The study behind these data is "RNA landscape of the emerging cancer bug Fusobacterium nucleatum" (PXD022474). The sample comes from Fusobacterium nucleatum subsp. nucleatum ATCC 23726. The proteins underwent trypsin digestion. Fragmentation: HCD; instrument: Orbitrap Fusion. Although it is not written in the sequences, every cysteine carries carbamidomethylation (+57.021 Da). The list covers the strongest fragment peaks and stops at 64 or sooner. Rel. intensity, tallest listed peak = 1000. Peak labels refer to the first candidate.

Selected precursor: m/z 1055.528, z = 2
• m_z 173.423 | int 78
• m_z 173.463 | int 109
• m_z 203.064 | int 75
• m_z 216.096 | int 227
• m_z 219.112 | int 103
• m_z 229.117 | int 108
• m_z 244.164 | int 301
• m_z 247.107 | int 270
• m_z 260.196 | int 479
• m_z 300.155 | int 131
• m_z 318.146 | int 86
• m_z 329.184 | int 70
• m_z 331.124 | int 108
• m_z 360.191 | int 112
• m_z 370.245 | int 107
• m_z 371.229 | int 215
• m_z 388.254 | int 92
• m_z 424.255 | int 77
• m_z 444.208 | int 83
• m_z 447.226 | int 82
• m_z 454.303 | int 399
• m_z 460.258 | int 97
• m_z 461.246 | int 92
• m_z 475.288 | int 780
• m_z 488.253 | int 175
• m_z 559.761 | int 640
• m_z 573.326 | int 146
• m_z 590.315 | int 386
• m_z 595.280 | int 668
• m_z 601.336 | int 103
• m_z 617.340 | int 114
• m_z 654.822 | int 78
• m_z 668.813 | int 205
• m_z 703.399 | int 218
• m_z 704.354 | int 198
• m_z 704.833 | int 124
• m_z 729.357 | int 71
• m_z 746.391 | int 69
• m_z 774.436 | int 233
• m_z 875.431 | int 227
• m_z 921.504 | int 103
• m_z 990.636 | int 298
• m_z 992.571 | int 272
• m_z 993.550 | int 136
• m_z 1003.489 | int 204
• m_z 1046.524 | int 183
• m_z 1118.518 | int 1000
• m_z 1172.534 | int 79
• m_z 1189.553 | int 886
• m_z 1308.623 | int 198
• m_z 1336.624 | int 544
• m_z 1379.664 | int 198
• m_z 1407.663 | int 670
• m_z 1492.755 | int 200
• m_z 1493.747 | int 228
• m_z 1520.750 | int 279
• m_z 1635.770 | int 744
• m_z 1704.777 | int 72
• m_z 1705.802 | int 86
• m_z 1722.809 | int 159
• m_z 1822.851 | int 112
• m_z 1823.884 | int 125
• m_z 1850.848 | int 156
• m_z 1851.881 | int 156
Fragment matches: 260.20 = y2 +LK, 388.25 = y3 +Q, 475.29 = y4 +S, 590.32 = y5 +D, 703.40 = y6 +L, 774.44 = y7 +A, 921.50 = y8 +F, 247.11 = b2 +(+26.02)-YG, 360.19 = b3 +I, 461.25 = b4 +T, 617.34 = b5 +R, 746.39 = b6 +E, 875.43 = b7 +E, 1003.49 = b8 +Q, 1118.52 = b9 +D, 559.76 = b9^2+, 1189.55 = b10 +A, 595.28 = b10^2+, 1336.62 = b11 +F, 668.81 = b11^2+, 1407.66 = b12 +A, 1520.75 = b13 +L, 1635.77 = b14 +D, 1722.81 = b15 +S, 1850.85 = b16 +Q, 370.25 = y3-H2O, 371.23 = y3-NH3, 488.25 = y9-NH3^2+, 729.36 = b6-NH3, 1172.53 = b10-NH3, 1704.78 = b15-H2O, 1705.80 = b15-NH3, 219.11 = a2, 1308.62 = a11, 1379.66 = a12, 1492.76 = a13, 1046.52 = precursor-H2O^2+, 229.12 = internal LD, 300.16 = internal ALD, 329.18 = internal SQL, 331.12 = internal DSQ, 444.21 = internal LDSQ, 447.23 = internal FALD, 1493.75 = a13 isotope
Peptide matches:
#1 (+26.02)-YGITREEQDAFALDSQLK, 0.85
Mods: an acetaldehyde adduct on the N-terminus
Matched intensity: 79%
Observed mass: 2109.041 Da
Residues whose order the peaks leave open: Y1-G2, L17-K18